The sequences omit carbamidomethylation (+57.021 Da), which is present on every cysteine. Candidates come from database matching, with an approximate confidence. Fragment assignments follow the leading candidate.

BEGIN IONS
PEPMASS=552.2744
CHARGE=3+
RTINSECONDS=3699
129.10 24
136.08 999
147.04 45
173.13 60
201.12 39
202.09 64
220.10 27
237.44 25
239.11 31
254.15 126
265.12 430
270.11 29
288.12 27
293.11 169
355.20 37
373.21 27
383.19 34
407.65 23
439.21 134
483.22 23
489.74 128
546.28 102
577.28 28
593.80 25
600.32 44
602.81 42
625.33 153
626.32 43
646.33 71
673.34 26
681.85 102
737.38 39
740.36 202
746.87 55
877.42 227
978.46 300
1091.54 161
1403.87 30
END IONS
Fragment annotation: imm. Y at 136.08, int SI-CO at 173.13, int SI at 201.12, int TH at 239.11, a2 at 265.12, int EAS-H2O at 270.11, int EAS at 288.12, b2 at 293.11, y7^2+ at 439.21, y8^2+ at 489.74, y9^2+ at 546.28, y10-H2O^2+ at 593.80, y10^2+ at 602.81, y5 at 625.33, y11^2+ at 646.33, y12-NH3^2+ at 673.34, y12^2+ at 681.85, b13^2+ at 737.38, y6 at 740.36, y7 at 877.42, y8 at 978.46, y9 at 1091.54
Suggested sequence: YEASILTHDSSIRY
Reliability: confident, 99%
Formula: C73H111N19O25 | Mass error: +0.9 ppm | Explained intensity: 84% | Neutral mass: 1653.801 Da | Peptide ends: one end was not made by the enzyme

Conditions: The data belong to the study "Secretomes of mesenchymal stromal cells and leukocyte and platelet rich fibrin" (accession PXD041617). Sample species: Homo sapiens. Conditioned media (48 h supplement-free culture or L-PRF), 3 kDa ultrafiltration, BCA assay, 10 µg protein trypsin digested; 0.5 µg peptides on Ultimate 3000 nano-LC with Orbitrap Exploris 480, label-free quantitation. Sample details: material: L-PRF conditioned medium; extract: conditioned medium, 3 kDa ultrafiltration. Protease: trypsin. Which fragmentation method? HCD.